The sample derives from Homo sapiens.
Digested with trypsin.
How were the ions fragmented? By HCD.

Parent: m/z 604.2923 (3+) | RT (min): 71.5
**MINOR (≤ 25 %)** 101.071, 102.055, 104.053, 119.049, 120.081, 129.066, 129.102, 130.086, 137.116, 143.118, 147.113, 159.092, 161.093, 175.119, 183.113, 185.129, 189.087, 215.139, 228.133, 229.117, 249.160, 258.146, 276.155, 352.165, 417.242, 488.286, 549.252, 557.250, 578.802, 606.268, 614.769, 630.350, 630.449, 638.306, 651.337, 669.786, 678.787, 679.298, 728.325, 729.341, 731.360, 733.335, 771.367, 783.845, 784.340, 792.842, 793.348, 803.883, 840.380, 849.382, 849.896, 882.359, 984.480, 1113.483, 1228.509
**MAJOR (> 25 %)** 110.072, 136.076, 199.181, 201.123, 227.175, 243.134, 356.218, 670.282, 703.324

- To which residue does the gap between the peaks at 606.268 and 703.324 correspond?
  The gap comes to 97.056. The residue that fits is proline (P), residue mass 97.053.

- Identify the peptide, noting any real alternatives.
  ILEVQN(+0.98)SWHPGSGEEK
How sure: 0.95
Competing matches: none found

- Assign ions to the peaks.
  101.07 (imm Q), 102.06 (imm E), 110.07 (imm H), 129.10 (y1-H2O), 130.09 (y1-NH3), 147.11 (y1), 159.09 (imm W), 199.18 (a2), 201.12 (int. EV-CO), 215.14 (int. LE-CO), 227.18 (b2), 228.13 (int. VQ), 229.12 (int. EV), 243.13 (int. LE), 258.15 (y2-H2O), 276.16 (y2), 352.17 (y7++), 356.22 (b3), 549.25 (y5), 557.25 (y10++), 606.27 (y6), 614.77 (y11++), 669.79 (y12-H2O++), 670.28 (y12-NH3++), 678.79 (y12++), 703.32 (y7), 728.33 (y13++), 783.85 (y14-H2O++), 784.34 (y14-NH3++), 792.84 (y14++), 793.35 (y14++ iso1), 840.38 (y8), 849.38 (y15++), 1113.48 (y10), 1228.51 (y11)

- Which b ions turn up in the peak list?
  b2 and b3.